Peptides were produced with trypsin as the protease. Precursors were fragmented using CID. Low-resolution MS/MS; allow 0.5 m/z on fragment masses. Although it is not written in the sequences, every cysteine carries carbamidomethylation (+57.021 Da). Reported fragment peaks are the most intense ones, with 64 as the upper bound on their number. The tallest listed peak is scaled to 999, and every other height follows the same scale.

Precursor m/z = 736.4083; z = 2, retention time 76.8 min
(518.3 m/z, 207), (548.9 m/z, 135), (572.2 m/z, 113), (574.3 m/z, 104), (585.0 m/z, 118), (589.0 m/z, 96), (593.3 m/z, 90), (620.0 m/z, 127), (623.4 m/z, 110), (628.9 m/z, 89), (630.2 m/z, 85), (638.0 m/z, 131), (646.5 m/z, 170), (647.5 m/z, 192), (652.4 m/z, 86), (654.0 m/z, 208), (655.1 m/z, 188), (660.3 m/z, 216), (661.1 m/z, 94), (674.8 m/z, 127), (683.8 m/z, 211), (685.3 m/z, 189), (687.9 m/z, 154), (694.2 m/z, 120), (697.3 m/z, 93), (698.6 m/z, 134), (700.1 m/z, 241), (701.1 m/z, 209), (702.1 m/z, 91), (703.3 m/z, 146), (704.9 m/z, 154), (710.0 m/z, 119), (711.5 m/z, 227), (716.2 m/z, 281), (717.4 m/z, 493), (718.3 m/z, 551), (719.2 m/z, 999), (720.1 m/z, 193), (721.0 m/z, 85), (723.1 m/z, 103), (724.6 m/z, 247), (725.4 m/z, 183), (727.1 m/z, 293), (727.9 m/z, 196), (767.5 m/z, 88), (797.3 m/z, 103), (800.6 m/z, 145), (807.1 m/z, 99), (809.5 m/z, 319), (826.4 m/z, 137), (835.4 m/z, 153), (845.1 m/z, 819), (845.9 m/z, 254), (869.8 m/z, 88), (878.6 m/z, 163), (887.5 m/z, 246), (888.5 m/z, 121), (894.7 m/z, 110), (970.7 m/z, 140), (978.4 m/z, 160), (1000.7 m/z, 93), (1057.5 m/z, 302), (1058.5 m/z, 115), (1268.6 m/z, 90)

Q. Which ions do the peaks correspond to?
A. y(6) at 572.2; y(8) +EV at 800.6; y(9) +S at 887.5; y(10) +L at 1000.7; y(11) +G at 1057.5; b(14) at 1268.6; y(9) 13C at 888.5; y(11) 13C at 1058.5

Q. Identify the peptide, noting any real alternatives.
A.
#1 SGAAQGLSEVLAALGK (confidence 99%)

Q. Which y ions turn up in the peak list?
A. y6, y8, y9, y10 and y11.